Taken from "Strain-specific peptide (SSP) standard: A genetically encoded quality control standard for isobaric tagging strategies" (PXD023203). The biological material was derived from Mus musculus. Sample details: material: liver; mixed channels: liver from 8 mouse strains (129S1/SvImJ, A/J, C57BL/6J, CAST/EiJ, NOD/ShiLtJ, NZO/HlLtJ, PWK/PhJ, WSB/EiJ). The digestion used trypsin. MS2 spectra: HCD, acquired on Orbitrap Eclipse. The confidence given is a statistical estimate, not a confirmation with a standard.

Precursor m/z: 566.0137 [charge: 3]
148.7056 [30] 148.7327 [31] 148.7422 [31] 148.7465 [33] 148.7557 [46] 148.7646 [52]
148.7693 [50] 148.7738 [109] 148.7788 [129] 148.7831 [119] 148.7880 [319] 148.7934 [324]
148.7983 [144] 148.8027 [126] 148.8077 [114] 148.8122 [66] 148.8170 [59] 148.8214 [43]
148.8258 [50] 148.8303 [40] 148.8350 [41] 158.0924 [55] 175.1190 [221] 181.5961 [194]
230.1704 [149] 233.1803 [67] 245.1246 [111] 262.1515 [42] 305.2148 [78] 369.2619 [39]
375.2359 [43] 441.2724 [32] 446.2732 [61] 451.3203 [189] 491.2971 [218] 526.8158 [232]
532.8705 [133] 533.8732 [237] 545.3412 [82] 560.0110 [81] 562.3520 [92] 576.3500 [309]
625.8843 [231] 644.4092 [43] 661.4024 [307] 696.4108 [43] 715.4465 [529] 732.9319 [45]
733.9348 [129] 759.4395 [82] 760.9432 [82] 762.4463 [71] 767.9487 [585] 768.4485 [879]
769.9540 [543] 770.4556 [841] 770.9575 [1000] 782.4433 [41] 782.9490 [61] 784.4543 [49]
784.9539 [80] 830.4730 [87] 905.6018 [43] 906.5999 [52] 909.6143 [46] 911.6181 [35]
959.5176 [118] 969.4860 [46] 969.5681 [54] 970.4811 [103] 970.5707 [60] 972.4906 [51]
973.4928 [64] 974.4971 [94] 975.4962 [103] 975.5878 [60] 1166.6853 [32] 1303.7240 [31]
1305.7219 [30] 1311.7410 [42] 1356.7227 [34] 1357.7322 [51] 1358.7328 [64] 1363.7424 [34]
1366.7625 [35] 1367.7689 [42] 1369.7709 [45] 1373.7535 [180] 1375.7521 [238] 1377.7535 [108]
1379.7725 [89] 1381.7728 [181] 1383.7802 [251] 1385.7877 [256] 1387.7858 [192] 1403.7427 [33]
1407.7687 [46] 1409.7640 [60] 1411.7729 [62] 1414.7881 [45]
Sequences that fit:
1) [+304.2071]-K[+304.2071]EDAVVAISR (prob. 0.99)
Chemical formula: C62[13C]14H132N16[15N]4O22; Intensity explained: 21%; Bonds covered: 9 of 9; Protein match: ATP-binding cassette sub-family A member 6 (Abca6, Q8K441); Residues: 1393-1402; Precursor neutral mass: 1695.019 Da; Order taken from the database: none
Annotation:
m/z 158.0924: y1-NH3
m/z 175.1190: y1
m/z 245.1246: y2-NH3
m/z 262.1515: y2
m/z 305.2148: whole tag
m/z 369.2619: b1^2
m/z 375.2359: y3
m/z 446.2732: y4
m/z 491.2971: b3^2
m/z 526.8158: b4^2
m/z 545.3412: y5
m/z 560.0110: prec-H2O^3
m/z 576.3500: b5^2
m/z 625.8843: b6^2
m/z 644.4092: y6
m/z 661.4024: b7^2
m/z 715.4465: y7
m/z 830.4730: y8
m/z 959.5176: y9